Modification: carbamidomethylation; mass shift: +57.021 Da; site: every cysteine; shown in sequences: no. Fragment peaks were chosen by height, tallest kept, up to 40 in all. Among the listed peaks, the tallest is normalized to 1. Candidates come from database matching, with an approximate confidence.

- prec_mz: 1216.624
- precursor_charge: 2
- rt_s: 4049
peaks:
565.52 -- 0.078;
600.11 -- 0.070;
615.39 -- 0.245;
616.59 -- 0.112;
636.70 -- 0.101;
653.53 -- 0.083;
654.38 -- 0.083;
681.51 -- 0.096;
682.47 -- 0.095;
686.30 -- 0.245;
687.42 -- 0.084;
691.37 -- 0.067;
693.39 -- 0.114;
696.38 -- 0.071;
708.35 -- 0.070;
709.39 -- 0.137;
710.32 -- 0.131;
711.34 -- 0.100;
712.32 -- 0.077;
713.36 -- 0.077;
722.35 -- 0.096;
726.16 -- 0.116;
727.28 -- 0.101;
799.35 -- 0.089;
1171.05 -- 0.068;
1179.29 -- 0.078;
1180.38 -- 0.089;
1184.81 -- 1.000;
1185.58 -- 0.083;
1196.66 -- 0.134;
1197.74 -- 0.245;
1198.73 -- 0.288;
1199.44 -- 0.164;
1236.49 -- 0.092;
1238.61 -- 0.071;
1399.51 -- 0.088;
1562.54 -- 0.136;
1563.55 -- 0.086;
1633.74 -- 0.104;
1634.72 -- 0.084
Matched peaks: [(1236.49, "y10"), (1399.51, "y11 +Y"), (1562.54, "y12 +Y"), (1633.74, "y13 +A"), (686.30, "b6"), (799.35, "b7 +L"), (1196.66, "b10 +AYY"), (600.11, "y5-H2O"), (691.37, "y11-H2O^2"), (1179.29, "b10-NH3"), (687.42, "b6 isotope"), (1563.55, "y12 isotope"), (1634.72, "y13 isotope")]
Proposed peptide: [Acetyl]-M[Oxidation]IAAQLLAYYFTELKDDQIK, 0.90
Theoretical neutral mass: 2431.2345 Da
Source protein: hexokinase (HK1, F7BA85)
Protein positions: 1-20

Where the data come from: Taxon: Equus caballus. Enzyme: trypsin. The mass spectrometer was Orbitrap Fusion. Fragments were measured at unit resolution, so match them within 0.5 m/z.